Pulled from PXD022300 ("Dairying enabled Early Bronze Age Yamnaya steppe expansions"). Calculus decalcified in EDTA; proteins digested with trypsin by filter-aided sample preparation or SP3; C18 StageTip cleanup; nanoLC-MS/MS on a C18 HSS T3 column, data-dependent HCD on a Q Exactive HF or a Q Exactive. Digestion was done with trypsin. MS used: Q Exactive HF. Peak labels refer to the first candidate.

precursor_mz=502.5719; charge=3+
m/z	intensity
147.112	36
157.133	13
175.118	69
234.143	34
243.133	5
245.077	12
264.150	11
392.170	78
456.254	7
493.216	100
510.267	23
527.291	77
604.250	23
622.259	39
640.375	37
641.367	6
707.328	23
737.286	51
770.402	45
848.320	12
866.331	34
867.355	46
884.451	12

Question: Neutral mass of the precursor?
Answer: The m/z less the proton mass (1.00728), all multiplied by 3, is 1504.694 Da.

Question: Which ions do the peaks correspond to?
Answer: 175.118 y1, 243.133 internal LE, 245.077 internal ED, 264.150 b5++, 392.170 y3, 456.254 b4, 493.216 y4, 510.267 b5-NH3, 527.291 b5, 604.250 y5-H2O, 622.259 y5, 640.375 b6, 737.286 y6, 848.320 y7-H2O, 866.331 y7, 884.451 b8

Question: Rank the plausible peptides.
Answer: KAQQALEDETGC(+57.02)R (0.99)

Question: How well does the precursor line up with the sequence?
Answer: Computed m/z 502.5719, giving -0.1 ppm error.